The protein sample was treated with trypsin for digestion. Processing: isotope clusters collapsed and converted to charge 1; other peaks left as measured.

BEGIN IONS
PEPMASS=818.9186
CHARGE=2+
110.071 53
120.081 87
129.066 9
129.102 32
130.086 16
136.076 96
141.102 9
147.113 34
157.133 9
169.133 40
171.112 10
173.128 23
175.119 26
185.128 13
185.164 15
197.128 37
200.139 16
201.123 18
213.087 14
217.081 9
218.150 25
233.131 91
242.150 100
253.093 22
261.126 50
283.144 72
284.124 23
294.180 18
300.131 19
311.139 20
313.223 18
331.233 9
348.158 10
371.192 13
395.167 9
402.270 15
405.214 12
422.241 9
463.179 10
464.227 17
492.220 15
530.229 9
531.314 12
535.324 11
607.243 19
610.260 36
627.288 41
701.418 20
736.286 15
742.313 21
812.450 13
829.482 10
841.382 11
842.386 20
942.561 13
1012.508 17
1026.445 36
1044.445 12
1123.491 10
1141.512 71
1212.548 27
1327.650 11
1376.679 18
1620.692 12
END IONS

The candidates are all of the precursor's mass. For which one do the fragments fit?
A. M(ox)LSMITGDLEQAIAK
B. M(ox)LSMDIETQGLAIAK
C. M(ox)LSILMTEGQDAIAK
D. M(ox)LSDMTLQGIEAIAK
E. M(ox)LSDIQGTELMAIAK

Candidate D.

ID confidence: firm
Ions assigned: y1 147.11 | y2 218.15 | y3 331.23 | y4 402.27 | y5 531.31 | y7 701.42 | y8 829.48 | y9 942.56 | b2 261.13 | b3 348.16 | y1-H2O 129.10 | y1-NH3 130.09 | y2-H2O 200.14 | y2-NH3 201.12 | y3-H2O 313.22 | y8-NH3 812.45 | b2-CH4SO 197.13 | b5-CH4SO 530.23 | a2 233.13 | internal GIEA 371.19